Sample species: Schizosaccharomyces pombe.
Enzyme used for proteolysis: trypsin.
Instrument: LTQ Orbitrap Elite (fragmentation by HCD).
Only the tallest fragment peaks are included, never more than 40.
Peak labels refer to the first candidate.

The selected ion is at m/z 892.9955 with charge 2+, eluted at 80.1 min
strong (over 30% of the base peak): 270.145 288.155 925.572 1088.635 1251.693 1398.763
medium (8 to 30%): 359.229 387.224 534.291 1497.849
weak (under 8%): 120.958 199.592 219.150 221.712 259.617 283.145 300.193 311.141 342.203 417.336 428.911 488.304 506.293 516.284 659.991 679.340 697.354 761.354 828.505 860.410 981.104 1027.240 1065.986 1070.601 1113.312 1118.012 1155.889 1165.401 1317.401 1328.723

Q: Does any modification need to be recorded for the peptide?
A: No reportable modification.

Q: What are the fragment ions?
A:
- 270.145: b_3-H2O
- 283.145: FY-CO internal
- 288.155: b_3
- 300.193: SLV internal
- 311.141: FY internal
- 342.203: LLD internal
- 359.229: a_4
- 387.224: b_4
- 488.304: y_4
- 506.293: a_5
- 516.284: b_5-H2O
- 534.291: b_5
- 679.340: b_6-H2O
- 697.354: b_6
- 828.505: y_7
- 860.410: b_7
- 925.572: y_8
- 1088.635: y_9
- 1251.693: y_10
- 1398.763: y_11
- 1497.849: y_12

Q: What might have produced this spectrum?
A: SSLVFYYPNLLDLLK [high]

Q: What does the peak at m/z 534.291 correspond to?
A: Identity of m/z 534.291: b_5 - the first 5 residues (SSLVF), charge 1+.

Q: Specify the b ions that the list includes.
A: b3, b4, b5, b6 and b7.

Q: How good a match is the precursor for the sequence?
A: Calc. m/z 892.9953, error +0.2 ppm.

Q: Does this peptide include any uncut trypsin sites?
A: Count: 0.